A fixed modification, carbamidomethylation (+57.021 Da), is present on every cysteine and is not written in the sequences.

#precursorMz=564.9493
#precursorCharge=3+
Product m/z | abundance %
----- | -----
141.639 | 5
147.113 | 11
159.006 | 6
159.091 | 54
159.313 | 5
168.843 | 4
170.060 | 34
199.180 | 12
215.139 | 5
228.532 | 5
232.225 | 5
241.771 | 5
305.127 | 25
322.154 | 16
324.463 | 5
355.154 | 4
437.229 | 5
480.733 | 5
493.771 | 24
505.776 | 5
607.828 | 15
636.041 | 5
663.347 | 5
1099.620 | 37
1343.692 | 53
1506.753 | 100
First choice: WYEDLLEQEGVRR
Probability correct: 0.99
Modifications: none | Calculated mass: 1691.8267 Da | Mass error: -0.4 ppm | Backbone bonds with an ion: 6 of 12 | Precursor neutral mass: 1691.826 Da | Order not fixed by the main ion series: E7-R13
Peak annotations:
159.091 immonium W
322.154 a2
437.229 y7^2
493.771 y8^2
607.828 y10^2
663.347 y11-H2O^2
1099.620 y9
1343.692 y11
1506.753 y12

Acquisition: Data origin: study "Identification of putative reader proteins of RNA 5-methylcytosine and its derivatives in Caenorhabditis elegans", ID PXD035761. Sampled organism(s): Caenorhabditis elegans. The sample: material: whole worm lysate, RNA bait pulldown; time: gravid adult; medium: NGM plates with E. coli HB101. The enzyme used for digestion was trypsin. Analysis was carried out on Q Exactive. Note that fragments of known charge are reported as if singly charged.